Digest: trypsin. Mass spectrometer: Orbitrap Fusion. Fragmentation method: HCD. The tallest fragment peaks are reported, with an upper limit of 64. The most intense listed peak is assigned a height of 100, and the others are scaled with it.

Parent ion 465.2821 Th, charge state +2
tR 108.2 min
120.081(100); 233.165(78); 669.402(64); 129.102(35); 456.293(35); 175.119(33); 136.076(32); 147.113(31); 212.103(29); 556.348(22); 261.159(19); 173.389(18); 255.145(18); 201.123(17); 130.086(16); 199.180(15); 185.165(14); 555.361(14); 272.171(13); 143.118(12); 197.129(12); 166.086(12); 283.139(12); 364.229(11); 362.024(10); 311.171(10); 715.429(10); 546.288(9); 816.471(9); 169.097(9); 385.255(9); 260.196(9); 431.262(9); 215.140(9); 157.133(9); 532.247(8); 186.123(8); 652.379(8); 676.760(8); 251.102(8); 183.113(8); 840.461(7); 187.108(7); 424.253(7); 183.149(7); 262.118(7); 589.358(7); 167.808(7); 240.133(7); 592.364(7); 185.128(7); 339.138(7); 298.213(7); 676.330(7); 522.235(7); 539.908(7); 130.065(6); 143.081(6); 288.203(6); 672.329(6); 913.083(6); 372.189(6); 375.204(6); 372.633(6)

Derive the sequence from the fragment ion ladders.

Precursor m/z 465.2821, charge 2+, neutral mass 928.550 Da.

y fragments, read from the C-terminus, starting with one water and one proton (19.018):
y1 175.119: +156.101 = R
y2 272.171: +97.052 = P
y3 385.255: +113.084 = L/I
y4 456.293: +71.038 = A
y5 555.361: +99.068 = V
y6 669.402: +114.041 = N
y7 816.471: +147.069 = F
End of the y ladder to MH+: 113.09 = L/I

From the N-terminus, the b series, with one proton (1.007) as its origin:
b2 261.159: +260.152 = a gap that fits F + L/I (order open)
b3 375.204: +114.045 = N

The sequence assigned to this spectrum is IFNVAIPR, and its computed mass is 928.549 Da. The mass differences alone cannot distinguish L from I.

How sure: confident
Identified fragments:
175.119 y(1)
272.171 y(2)
385.255 y(3)
456.293 y(4)
555.361 y(5)
669.402 y(6)
816.471 y(7)
261.159 b(2)
375.204 b(3)
255.145 y(2)-NH3
652.379 y(6)-NH3
233.165 a(2)
157.133 internal-AI-CO
185.128 internal-AI
262.118 internal-FN
120.081 imm(F)